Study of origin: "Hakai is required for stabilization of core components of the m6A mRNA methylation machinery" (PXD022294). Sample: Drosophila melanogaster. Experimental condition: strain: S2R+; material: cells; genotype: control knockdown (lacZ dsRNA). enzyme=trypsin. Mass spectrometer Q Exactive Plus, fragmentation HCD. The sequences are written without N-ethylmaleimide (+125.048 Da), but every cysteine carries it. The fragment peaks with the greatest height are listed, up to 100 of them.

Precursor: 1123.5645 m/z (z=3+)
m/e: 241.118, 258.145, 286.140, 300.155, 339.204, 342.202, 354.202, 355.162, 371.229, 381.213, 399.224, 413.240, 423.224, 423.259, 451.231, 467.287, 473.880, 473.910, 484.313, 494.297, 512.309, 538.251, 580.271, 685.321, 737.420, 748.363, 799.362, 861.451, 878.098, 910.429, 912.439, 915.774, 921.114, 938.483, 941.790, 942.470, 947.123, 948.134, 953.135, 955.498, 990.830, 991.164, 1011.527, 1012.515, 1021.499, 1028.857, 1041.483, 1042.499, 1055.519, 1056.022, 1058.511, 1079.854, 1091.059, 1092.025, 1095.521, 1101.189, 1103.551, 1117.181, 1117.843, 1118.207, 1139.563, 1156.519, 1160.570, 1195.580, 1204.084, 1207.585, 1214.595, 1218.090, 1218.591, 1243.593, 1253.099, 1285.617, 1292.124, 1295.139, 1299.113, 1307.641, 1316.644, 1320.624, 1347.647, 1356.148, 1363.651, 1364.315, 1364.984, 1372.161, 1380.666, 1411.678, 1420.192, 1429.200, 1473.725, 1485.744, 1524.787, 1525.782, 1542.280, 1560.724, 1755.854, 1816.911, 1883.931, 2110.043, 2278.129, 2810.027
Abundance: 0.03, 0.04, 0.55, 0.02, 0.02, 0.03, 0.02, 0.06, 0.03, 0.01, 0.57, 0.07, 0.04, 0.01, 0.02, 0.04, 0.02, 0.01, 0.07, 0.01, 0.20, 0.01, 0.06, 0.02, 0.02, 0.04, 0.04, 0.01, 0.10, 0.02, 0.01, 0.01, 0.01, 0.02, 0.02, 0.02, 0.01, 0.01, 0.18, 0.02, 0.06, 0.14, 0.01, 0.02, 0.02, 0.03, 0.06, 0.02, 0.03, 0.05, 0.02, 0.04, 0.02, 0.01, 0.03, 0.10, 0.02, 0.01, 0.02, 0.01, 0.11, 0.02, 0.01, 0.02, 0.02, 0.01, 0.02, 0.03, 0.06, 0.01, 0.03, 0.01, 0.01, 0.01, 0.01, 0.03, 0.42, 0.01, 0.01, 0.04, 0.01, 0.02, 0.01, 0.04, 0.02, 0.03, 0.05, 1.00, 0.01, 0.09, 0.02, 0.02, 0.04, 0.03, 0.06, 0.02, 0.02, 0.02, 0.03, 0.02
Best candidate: DAVLLPQPQEPAPEKPVSSTKDEINFDFEK
Posterior probability: 0.99
Mods: none | Molecular formula: C151H234N36O51 | Theoretical neutral mass: 3367.6824 Da | Precursor mass error: -3.2 ppm | Explained intensity: 69% | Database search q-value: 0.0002 | Protein match: Glycerol-3-phosphate acyltransferase 4, isoform D (Gpat4, A0A0B4LGJ9) | Taxon: Drosophila melanogaster | Stretches of unproven order: D1-V3, P8-Q9, P11-A12, P13-E14, P16-K21, F28-K30
Labelled peaks:
423.224: y3 +FEK
538.251: y4 +D
685.321: y5 +F
799.362: y6 +N
912.439: y7 +I
1041.483: y8 +E
1156.519: y9 +D
1755.854: y15
1883.931: y16 +K
942.470: y16^2
2110.043: y18 +PE
1055.519: y18^2
2278.129: y20 +PA
1139.563: y20^2
1204.084: y21^2 +E
1316.644: y23^2 +PQ
1380.666: y24^2 +Q
1429.200: y25^2 +P
1542.280: y27^2 +LL
286.140: b3 +DAV
399.224: b4 +L
512.309: b5 +L
737.420: b7 +PQ
1485.744: b14
1473.725: b27^2
1195.580: y21-NH3^2
1307.641: y23-H2O^2
1372.161: y24-NH3^2
1420.192: y25-H2O^2
381.213: b4-H2O
494.297: b5-H2O
258.145: a3
371.229: a4
484.313: a5
339.204: internal-LPQ
355.162: internal-PQE
451.231: internal-PQPQ
580.271: internal-PQPQE
1056.022: y18^2+i